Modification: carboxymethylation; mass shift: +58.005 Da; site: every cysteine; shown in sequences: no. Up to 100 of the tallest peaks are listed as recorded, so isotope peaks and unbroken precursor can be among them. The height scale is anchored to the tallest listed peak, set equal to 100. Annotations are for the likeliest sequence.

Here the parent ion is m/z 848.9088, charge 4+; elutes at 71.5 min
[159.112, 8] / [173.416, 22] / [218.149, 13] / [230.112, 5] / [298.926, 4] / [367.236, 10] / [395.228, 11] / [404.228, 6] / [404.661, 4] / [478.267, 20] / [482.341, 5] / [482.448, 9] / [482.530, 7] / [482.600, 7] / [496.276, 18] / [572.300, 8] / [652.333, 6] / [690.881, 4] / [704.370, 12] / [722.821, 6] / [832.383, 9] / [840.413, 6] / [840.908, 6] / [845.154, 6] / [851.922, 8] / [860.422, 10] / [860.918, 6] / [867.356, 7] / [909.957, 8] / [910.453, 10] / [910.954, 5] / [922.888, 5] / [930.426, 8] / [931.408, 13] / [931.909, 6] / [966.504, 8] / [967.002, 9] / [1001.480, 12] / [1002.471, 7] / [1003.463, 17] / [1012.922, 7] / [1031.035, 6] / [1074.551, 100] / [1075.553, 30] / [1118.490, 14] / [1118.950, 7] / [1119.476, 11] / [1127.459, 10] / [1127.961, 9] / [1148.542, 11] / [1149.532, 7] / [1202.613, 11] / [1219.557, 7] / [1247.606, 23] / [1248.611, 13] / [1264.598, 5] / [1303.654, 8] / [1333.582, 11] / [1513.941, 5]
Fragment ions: -
Sequence: not identified
Neutral mass: 3391.606 Da

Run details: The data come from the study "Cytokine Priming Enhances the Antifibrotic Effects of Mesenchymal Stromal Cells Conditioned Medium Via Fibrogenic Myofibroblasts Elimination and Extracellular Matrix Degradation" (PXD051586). Organism of origin: Homo sapiens. Digest: trypsin. The instrument in this experiment was Orbitrap Fusion.